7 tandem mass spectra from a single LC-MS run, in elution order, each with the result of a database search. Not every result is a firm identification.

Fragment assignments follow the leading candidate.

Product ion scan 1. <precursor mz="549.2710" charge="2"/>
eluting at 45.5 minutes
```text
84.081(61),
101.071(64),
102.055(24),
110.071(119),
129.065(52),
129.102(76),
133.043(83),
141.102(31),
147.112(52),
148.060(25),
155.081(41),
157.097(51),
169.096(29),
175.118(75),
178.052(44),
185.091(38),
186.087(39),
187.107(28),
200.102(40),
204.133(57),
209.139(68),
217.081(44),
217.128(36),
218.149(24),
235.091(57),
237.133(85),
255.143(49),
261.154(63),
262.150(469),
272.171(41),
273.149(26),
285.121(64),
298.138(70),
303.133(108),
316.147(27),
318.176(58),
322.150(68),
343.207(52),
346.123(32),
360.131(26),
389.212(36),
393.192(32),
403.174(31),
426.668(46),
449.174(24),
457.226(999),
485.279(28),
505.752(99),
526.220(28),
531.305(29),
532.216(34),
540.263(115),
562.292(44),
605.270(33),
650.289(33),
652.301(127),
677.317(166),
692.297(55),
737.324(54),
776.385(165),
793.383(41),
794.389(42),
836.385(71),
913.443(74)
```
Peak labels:
| m/z | ion |
|---|---|
| 175.118 | y1 +R |
| 262.150 | y2 +S |
| 562.292 | y4 +K(+57.02)D |
| 677.317 | y5 +D |
| 776.385 | y6 +V |
| 913.443 | y7 +H |
| 457.226 | y7++ |
| 505.752 | y8++ +P |
| 185.091 | b2 +SP |
| 322.150 | b3 +H |
| 836.385 | b7 |
| 157.097 | a2 |
| 540.263 | precursor-H2O++ |
| 209.139 | int HV-CO |
| 237.133 | int HV |
| 110.071 | imm(H) |
Top candidate: SPHVDK(+57.02)DSR, probability 60% / SPHVDKD(+57.02)SR, probability 15%
Localization is not certain.

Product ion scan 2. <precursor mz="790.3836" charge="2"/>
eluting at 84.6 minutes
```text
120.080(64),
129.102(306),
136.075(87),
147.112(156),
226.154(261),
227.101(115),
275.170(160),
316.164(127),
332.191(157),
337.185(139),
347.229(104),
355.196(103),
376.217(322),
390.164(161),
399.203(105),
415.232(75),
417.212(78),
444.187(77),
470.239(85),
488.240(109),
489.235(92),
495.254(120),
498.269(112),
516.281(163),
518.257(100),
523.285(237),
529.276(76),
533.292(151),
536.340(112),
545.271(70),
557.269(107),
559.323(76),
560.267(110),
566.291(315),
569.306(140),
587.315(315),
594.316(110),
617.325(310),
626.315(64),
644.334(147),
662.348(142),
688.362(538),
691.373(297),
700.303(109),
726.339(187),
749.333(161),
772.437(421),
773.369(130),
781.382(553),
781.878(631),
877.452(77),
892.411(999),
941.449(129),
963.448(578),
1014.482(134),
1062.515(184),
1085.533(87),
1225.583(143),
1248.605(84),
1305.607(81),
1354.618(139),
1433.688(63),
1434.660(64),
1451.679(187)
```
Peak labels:
| m/z | ion |
|---|---|
| 147.112 | y1 +K |
| 275.170 | y2 +Q |
| 332.191 | y3 +G |
| 495.254 | y4 +Y |
| 566.291 | y5 +A |
| 892.411 | y9 |
| 963.448 | y10 +A |
| 1062.515 | y11 +V |
| 1225.583 | y12 +Y |
| 1354.618 | y13 +E |
| 1451.679 | y14 +P |
| 726.339 | y14++ |
| 226.154 | b2 +KP |
| 355.196 | b3 +E |
| 518.257 | b4 +Y |
| 617.325 | b5 +V |
| 688.362 | b6 +A |
| 1014.482 | b10 |
| 1085.533 | b11 +A |
| 1305.607 | b13 +YG |
| 129.102 | y1-H2O |
| 1434.660 | y14-NH3 |
| 337.185 | b3-H2O |
| 781.382 | precursor-H2O++ |
| 781.878 | precursor-NH3++ |
| 227.101 | int PE |
| 390.164 | int PEY |
| 489.235 | int PEYV |
| 560.267 | int PEYVA |
| 136.075 | imm(Y) |
Top candidate: KPEYVAPGGN(+0.98)AYGQK, probability 90%
Precursor error: -9.6 ppm
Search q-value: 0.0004

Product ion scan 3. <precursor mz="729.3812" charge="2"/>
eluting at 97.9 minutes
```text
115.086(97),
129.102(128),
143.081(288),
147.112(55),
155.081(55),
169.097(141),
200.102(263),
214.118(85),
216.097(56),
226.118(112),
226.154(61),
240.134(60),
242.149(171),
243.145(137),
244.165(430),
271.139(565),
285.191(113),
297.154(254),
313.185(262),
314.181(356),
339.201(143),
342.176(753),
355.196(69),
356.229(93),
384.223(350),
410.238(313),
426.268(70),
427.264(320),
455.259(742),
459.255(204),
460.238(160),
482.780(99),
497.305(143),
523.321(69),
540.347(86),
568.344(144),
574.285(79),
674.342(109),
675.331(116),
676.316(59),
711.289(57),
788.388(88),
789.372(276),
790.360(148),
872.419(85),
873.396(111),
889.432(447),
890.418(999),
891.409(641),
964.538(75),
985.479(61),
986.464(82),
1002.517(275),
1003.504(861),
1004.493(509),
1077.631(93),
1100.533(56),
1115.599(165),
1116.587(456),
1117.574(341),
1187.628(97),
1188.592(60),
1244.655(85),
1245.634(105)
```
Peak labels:
| m/z | ion |
|---|---|
| 147.112 | y1 +K |
| 244.165 | y2 +P |
| 459.255 | y4 +SQ |
| 574.285 | y5 +N(+0.98) |
| 675.331 | y6 +T |
| 789.372 | y7 +N |
| 890.418 | y8 +T |
| 1003.504 | y9 +I |
| 1116.587 | y10 +L |
| 1187.628 | y11 +A |
| 1244.655 | y12 +G |
| 143.081 | b2 +AA |
| 214.118 | b3 +A |
| 271.139 | b4 +G |
| 342.176 | b5 +A |
| 455.259 | b6 +L |
| 568.344 | b7 +I |
| 129.102 | y1-H2O |
| 226.154 | y2-H2O |
| 355.196 | y3-NH3 |
| 873.396 | y8-NH3 |
| 115.086 | a2 |
| 243.145 | a4 |
| 314.181 | a5 |
| 427.264 | a6 |
| 540.347 | a7 |
| 200.102 | int AAG |
| 216.097 | int TN |
| 226.118 | int QP |
| 242.149 | int GAL |
| 313.185 | int AGAL |
Top candidate: AAAGALITNTN(+0.98)SQPK, probability 80% / AAAGALITNTNSQ(+0.98)PK, probability 10%
Localization is not certain.

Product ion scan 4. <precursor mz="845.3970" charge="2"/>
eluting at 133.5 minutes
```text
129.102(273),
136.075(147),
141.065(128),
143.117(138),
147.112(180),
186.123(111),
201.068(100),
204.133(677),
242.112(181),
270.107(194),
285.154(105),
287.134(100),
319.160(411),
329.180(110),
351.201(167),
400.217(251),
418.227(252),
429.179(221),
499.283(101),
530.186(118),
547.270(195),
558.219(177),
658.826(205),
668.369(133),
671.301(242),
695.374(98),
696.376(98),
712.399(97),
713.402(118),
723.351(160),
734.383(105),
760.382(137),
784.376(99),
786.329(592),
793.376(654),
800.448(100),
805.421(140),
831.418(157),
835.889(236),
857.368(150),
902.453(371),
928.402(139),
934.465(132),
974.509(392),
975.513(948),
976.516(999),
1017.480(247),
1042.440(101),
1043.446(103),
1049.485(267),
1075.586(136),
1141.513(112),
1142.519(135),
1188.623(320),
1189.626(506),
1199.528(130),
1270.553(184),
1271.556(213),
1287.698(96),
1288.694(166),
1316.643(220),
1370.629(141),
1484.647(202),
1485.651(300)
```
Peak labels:
| m/z | ion |
|---|---|
| 147.112 | y1 +K |
| 204.133 | y2 +G |
| 319.160 | y3 +D |
| 418.227 | y4 +V |
| 547.270 | y5 +E |
| 760.382 | y8 +GGV |
| 831.418 | y9 +A |
| 902.453 | y10 +A |
| 1017.480 | y11 +N(+0.98) |
| 129.102 | y1-H2O |
| 186.123 | y2-H2O |
| 400.217 | y4-H2O |
Top candidate: MAIDEIN(+0.98)AAGGVEVDGK, probability 99%
Precursor error: -7.8 ppm
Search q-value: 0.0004

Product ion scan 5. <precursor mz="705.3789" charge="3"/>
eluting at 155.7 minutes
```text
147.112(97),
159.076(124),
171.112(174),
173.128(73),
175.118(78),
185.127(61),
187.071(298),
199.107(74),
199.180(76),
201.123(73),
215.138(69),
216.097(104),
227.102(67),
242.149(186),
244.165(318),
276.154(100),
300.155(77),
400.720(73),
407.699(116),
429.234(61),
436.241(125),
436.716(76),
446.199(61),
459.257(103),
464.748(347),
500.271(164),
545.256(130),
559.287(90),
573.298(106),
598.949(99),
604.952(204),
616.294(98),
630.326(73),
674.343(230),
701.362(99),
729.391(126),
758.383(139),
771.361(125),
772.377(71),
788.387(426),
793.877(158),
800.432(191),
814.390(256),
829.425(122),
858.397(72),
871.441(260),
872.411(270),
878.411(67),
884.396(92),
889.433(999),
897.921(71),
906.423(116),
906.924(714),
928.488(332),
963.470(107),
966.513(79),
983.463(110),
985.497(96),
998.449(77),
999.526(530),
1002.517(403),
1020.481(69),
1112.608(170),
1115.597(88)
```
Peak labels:
| m/z | ion |
|---|---|
| 147.112 | y1 +K |
| 244.165 | y2 +P |
| 459.257 | y4 +SQ |
| 573.298 | y5 +N |
| 674.343 | y6 +T |
| 788.387 | y7 +N |
| 889.433 | y8 +T |
| 1002.517 | y9 +I |
| 1115.597 | y10 +L |
| 171.112 | b2 +AV |
| 242.149 | b3 +A |
| 729.391 | b7 |
| 800.432 | b8 +A |
| 400.720 | b8++ |
| 436.241 | b9++ +A |
| 928.488 | b10 +G |
| 464.748 | b10++ |
| 999.526 | b11 +A |
| 500.271 | b11++ |
| 1112.608 | b12 +L |
| 771.361 | y7-NH3 |
| 872.411 | y8-NH3 |
| 985.497 | y9-NH3 |
| 185.127 | int AI |
| 215.138 | int IT |
| 216.097 | int TN |
Top candidate: AVAIM(+15.99)K(+27.99)AAAGALITNTNSQPK, probability 30%

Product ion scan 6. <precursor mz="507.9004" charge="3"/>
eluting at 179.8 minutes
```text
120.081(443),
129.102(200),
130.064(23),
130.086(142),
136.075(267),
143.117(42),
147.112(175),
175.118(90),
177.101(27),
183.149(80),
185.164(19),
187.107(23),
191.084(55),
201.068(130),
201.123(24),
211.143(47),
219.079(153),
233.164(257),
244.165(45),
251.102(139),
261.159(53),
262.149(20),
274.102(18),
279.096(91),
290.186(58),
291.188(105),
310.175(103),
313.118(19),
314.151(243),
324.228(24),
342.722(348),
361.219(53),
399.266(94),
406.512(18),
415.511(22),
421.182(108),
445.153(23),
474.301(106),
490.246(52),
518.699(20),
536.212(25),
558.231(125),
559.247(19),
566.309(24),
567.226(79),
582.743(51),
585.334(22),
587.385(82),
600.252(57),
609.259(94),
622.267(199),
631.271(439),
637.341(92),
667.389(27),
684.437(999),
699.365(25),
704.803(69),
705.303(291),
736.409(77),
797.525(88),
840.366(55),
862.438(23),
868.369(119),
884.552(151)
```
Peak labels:
| m/z | ion |
|---|---|
| 147.112 | y1 +K |
| 244.165 | y2 +P |
| 667.389 | y5 +FLY |
| 582.743 | y10++ |
| 631.271 | y11++ +P |
| 421.182 | y11+++ |
| 704.803 | y12++ +F |
| 261.159 | b2 +IF |
| 129.102 | y1-H2O |
| 130.086 | y1-NH3 |
| 622.267 | y11-H2O++ |
| 233.164 | a2 |
| 120.081 | imm(F) |
| 136.075 | imm(Y) |
Top candidate: IFPGGDTEFLYPK + a calcium ion in place of two protons (+37.947 Da) (site open), probability 90%

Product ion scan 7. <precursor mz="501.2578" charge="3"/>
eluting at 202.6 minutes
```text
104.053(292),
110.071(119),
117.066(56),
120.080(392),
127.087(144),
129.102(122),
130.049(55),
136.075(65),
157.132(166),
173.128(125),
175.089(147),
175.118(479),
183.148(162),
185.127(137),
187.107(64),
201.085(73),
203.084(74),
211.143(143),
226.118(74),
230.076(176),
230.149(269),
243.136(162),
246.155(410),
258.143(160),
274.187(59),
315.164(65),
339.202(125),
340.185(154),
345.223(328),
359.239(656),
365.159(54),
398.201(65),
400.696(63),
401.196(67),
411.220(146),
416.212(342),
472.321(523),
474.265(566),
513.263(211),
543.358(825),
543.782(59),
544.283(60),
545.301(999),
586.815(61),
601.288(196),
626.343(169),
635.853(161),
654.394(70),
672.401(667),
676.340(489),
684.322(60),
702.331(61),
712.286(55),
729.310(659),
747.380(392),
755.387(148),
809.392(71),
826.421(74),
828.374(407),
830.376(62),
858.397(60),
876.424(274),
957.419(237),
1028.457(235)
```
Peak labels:
| m/z | ion |
|---|---|
| 175.118 | y1 +R |
| 274.187 | y2 +V |
| 345.223 | y3 +A |
| 474.265 | y4 +E |
| 545.301 | y5 +A |
| 676.340 | y6 +M |
| 747.380 | y7 +A |
| 876.424 | y8 +E |
| 543.782 | y10++ +PL |
| 258.143 | b2 +(+57.02)-SL |
| 315.164 | b3 +G |
| 416.212 | b4 +T |
| 513.263 | b5 +P |
| 626.343 | b6 +L |
| 755.387 | b7 +E |
| 826.421 | b8 +A |
| 398.201 | b4-H2O |
| 117.066 | a1 |
| 230.149 | a2 |
| 340.185 | int PLE |
| 411.220 | int PLEA |
| 104.053 | imm(M) |
| 544.283 | y10++ isotope |
Top candidate: (+57.02)-SLGTPLEAMAEAVR, probability 65%

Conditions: Sample conditions: organism: Synechococcus; treatment: cyanophage infection. Proteolytic enzyme: trypsin. Mass spectrometer: Q Exactive. Fragmentation method: HCD.